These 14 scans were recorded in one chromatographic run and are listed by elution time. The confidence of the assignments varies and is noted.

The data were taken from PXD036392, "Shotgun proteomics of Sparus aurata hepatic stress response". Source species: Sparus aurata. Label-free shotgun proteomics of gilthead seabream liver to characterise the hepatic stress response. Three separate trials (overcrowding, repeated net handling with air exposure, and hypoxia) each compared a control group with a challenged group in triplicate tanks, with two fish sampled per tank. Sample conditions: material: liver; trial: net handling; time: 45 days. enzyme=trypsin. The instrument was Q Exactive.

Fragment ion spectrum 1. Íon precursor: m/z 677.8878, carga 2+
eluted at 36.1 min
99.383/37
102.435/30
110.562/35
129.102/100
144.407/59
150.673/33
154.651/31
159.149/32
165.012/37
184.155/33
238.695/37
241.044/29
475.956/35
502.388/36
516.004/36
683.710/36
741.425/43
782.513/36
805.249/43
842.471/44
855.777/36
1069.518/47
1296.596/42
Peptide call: KADVVTPNGLNVK, probability 0.60
Observed mass: 1353.761 Da
Peaks accounted for:
ion	m/z
y7	741.43
y8	842.47
y1-H2O	129.10

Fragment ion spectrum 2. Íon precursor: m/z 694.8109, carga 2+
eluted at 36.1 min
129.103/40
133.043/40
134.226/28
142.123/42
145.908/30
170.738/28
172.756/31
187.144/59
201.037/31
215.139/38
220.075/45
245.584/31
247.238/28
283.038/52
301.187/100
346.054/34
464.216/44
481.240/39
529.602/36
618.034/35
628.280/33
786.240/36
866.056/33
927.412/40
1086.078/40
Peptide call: LTC(+57.02)SPDYAYGNK, probability 0.90
Share of listed intensity explained: 30%; Bond coverage: 3 of 11; Protein match: peptidylprolyl isomerase (fkbp1ab, A0A671WV24); Location: 75-86; Observed mass: 1387.607 Da
Peaks accounted for:
ion	m/z
y4	481.24
y8	927.41
y8²⁺	464.22
b2	215.14
y1-H2O	129.10
a2	187.14
immonium C(cam)	133.04

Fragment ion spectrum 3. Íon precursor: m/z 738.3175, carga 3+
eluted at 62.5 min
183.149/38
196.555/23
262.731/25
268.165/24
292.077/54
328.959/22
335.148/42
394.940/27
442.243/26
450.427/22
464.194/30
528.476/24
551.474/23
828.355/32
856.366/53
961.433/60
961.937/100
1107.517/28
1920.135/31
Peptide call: MC(+57.02)PLGPGYTTDGRDIDEC(+57.02)R, probability 0.60
Observed mass: 2211.931 Da
Peaks accounted for:
ion	m/z
y2	335.15
y3	464.19
y15²⁺	856.37
y17²⁺	961.43
b2	292.08
int(PLG)	268.17
y17²⁺ M+1	961.94

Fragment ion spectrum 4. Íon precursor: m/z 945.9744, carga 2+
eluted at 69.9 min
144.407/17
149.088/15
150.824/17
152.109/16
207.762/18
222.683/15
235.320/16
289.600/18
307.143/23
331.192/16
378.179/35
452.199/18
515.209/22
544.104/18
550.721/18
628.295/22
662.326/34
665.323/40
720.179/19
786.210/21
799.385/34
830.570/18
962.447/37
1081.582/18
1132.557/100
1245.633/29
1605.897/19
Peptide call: TSESGALIGLYHGQVAC(+57.02)K, probability 0.90
Share of listed intensity explained: 50%; Bond coverage: 7 of 17; Protein match: Trifunctional enzyme subunit alpha, mitochondrial (HADHA, A0A671Z208); Location: 333-350; Observed mass: 1889.934 Da
Peaks accounted for:
ion	m/z
y2	307.14
y3	378.18
y6	662.33
y7	799.39
y8	962.45
y10	1132.56
y11	1245.63
b6-H2O	515.21
b7-H2O	628.30

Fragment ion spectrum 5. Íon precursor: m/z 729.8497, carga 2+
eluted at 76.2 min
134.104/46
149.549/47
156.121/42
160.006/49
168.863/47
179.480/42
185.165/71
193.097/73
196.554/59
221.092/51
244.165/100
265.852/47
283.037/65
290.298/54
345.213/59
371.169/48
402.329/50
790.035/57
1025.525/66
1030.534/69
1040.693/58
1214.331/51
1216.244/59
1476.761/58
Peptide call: GYTVC(+57.02)ADAYLTPK, probability 0.90
Share of listed intensity explained: 21%; Bond coverage: 3 of 12; Protein match: 5-oxoprolinase, ATP-hydrolysing (OPLAH, A0A671WEW8); Location: 237-249; Observed mass: 1457.685 Da
Peaks accounted for:
ion	m/z
y2	244.17
y3	345.21
b2	221.09
a2	193.10

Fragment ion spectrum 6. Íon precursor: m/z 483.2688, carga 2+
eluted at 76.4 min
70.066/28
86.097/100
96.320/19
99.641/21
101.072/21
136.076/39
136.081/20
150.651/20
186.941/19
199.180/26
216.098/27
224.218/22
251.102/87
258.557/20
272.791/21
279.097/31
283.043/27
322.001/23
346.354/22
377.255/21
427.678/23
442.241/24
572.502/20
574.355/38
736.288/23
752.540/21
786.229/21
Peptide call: DYISQVIK, probability 0.90
Share of listed intensity explained: 40%; Bond coverage: 2 of 7; Protein match: Serine hydroxymethyltransferase (SHMT2, A0A671XUY7); Location: 362-369; Observed mass: 964.523 Da
Peaks accounted for:
ion	m/z
y5	574.36
b2	279.10
a2	251.10
immonium L/I	86.10
immonium Q	101.07
immonium Y	136.08

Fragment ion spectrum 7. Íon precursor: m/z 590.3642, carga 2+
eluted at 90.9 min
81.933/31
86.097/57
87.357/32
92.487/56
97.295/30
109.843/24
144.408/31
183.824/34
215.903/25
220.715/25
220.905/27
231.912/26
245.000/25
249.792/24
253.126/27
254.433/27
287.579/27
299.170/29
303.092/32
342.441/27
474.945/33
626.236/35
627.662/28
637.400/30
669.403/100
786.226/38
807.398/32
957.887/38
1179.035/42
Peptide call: IANIVPLNGLR, probability 0.60
Observed mass: 1178.714 Da
Peaks accounted for:
ion	m/z
y6	669.40
b3	299.17
immonium L/I	86.10

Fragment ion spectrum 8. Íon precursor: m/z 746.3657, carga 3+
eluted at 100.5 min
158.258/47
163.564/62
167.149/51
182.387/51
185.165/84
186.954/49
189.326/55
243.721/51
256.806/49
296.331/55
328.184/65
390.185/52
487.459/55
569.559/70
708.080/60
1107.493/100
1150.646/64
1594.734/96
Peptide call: VLDAMLPYQVNYYGNPHSR, probability 0.60
Observed mass: 2236.075 Da
Peaks accounted for:
ion	m/z
y9	1107.49
y13	1594.73
b3	328.18
a2	185.17

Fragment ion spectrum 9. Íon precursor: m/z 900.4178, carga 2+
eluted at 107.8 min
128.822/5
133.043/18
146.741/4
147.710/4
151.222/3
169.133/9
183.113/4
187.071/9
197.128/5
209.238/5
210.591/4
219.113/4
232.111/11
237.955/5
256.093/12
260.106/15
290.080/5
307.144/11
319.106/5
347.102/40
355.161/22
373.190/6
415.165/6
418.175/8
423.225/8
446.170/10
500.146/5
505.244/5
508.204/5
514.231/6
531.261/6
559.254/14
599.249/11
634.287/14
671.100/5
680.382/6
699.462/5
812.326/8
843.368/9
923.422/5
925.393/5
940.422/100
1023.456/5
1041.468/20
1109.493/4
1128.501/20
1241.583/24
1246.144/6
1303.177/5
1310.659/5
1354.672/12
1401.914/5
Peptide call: GEC(+57.02)VLISTPPFYEC(+57.02)K, probability 0.99
Share of listed intensity explained: 69%; Bond coverage: 10 of 14; Observed mass: 1798.821 Da
Peaks accounted for:
ion	m/z
y2	307.14
y4	599.25
y6	843.37
y7	940.42
y8	1041.47
y9	1128.50
y10	1241.58
y11	1354.67
b2	187.07
b3	347.10
b4	446.17
b5	559.25
y3-H2O	418.18
y8-H2O	1023.46
a3	319.11
a5	531.26
int(C(+57.02)V-CO)	232.11
int(C(+57.02)V)	260.11
int(EC(+57.02))	290.08
int(C(+57.02)VL)	373.19
int(PPFY)	505.24
int(PPFYE)	634.29
immonium C(cam)	133.04

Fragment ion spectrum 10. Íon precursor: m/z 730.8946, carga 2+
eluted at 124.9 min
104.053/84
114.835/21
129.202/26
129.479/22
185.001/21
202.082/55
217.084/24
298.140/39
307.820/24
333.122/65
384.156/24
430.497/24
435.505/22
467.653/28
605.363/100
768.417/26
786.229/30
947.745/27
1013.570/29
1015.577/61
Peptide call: NSMLPEAIPIFTK, probability 0.90
Share of listed intensity explained: 54%; Bond coverage: 4 of 12; Protein match: Microsomal triglyceride transfer protein (MTTP, A0A671WSL7); Location: 516-528; Observed mass: 1459.775 Da
Peaks accounted for:
ion	m/z
y5	605.36
y9	1015.58
b2	202.08
b3	333.12
int(PEA)	298.14
immonium M	104.05

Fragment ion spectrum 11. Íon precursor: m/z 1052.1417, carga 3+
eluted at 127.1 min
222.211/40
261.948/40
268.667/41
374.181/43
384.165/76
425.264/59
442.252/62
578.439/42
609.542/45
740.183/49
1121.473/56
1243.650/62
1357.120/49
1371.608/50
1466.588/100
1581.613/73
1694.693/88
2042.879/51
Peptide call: GGTWPSAYLSVQNVIDC(+57.02)GGAGSC(+57.02)YGGDHLR, probability 0.60
Observed mass: 3153.403 Da
Peaks accounted for:
ion	m/z
y3	425.26
y10	1121.47
y14	1466.59
y15	1581.61
y16	1694.69
b4-H2O	384.17

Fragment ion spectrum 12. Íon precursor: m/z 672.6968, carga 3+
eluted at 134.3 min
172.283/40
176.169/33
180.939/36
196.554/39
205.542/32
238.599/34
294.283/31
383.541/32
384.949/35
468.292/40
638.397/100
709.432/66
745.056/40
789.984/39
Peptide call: GSLSGFISGDTVSVAGLPVPR, probability 0.60
Observed mass: 2015.069 Da
Peaks accounted for:
ion	m/z
y4	468.29
y6	638.40
y7	709.43

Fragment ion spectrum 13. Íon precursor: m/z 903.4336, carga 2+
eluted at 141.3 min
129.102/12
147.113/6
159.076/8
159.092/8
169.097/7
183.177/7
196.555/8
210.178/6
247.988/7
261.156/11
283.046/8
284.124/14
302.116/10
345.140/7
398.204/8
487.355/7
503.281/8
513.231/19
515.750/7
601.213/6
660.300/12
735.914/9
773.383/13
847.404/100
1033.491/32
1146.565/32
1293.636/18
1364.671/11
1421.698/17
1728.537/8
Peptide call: DPATGAFLWPGFGENAR, probability 0.90
Share of listed intensity explained: 70%; Bond coverage: 7 of 16; Protein match: phosphoenolpyruvate carboxykinase (GTP) (LOC115570473, A0A671VLK4); Location: 521-537; Observed mass: 1804.853 Da
Peaks accounted for:
ion	m/z
y8	847.40
y9	1033.49
y10	1146.57
y11	1293.64
y12	1364.67
y13	1421.70
b3	284.12
b6	513.23
b7	660.30
b8	773.38
int(TG)	159.08
int(PA)	169.10
int(PATGA)	398.20
immonium W	159.09

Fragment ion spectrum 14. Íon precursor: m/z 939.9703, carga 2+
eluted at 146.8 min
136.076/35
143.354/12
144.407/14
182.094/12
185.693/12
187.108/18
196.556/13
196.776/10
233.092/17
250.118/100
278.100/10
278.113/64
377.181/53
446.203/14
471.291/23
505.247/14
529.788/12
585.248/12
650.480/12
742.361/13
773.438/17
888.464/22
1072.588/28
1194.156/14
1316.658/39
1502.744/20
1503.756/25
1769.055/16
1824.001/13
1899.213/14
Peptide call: NYVSVDEAIDLAEEALK, probability 0.90
Share of listed intensity explained: 64%; Bond coverage: 6 of 16; Protein match: Interferon-induced protein with tetratricopeptide repeats 1-like (LOC115590993, A0A671URK2); Location: 261-277; Observed mass: 1877.926 Da
Peaks accounted for:
ion	m/z
y7	773.44
y8	888.46
y10	1072.59
y12	1316.66
y14	1502.74
b2	278.11
b3	377.18
b4-H2O	446.20
a2	250.12
int(VS)	187.11
immonium Y	136.08
y14 M+1	1503.76